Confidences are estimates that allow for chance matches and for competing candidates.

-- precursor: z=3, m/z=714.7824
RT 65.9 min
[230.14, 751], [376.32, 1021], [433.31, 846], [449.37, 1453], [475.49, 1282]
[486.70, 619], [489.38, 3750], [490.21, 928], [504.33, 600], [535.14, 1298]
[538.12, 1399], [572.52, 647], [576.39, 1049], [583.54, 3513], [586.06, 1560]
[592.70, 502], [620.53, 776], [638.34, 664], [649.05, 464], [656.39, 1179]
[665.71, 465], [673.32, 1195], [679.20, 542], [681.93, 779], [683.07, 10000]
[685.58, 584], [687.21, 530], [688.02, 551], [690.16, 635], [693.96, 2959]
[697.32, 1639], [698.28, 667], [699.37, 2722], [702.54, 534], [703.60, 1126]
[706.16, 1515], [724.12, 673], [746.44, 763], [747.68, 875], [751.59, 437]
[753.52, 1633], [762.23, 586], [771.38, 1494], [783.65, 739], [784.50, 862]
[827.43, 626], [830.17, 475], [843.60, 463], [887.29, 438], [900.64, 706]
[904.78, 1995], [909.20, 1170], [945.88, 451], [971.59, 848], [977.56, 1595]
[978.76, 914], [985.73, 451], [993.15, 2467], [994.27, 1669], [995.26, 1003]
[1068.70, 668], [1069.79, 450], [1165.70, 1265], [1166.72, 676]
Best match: [+229.1629]-LNYK[+229.1629]PPPQK[+42.0106]SLK[+229.1629] - 0.99
Elemental formula: C92[13C]12H171N20[15N]3O24; Monoisotopic mass: 2141.3181 Da; Mass error: +3.4 ppm; Explained intensity: 33%; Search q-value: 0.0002; Protein: Rho GDP-dissociation inhibitor 2 (ARHGDIB, P52566); Position in protein: 22-33; Stretches of unproven order: P7-Q8
Peak assignments: 376.32: y1 | 489.38: y2 | 490.21: y2 13C | 535.14: y7^2 | 538.12: b5^2 | 576.39: y3 | 583.54: y8^2 | 699.37: b8^2 | 746.44: y4 | 762.23: y9^2 | 827.43: b10^2 | 843.60: y10^2 | 900.64: y11^2 | 971.59: y6 | 977.56: b4 | 978.76: b4 13C | 1068.70: y7 | 1069.79: y7 13C | 1165.70: y8 | 1166.72: y8 13C

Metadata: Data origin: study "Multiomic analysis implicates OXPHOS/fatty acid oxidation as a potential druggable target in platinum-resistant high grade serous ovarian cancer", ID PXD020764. The biological source of the sample is Homo sapiens. Sample details: material: cells; health: high grade serous ovarian cancer; extract: acetyl-lysine peptide enrichment (acetylome); multiplexed conditions: cell line pairs (platinum-sensitive and resistant), carboplatin 8 h, 24 h or vehicle, plus bridge channel. The digest was prepared with trypsin. Tandem mass spectra were obtained on Orbitrap Fusion by means of CID fragmentation. MS2 resolution: low (0.5 m/z tolerance).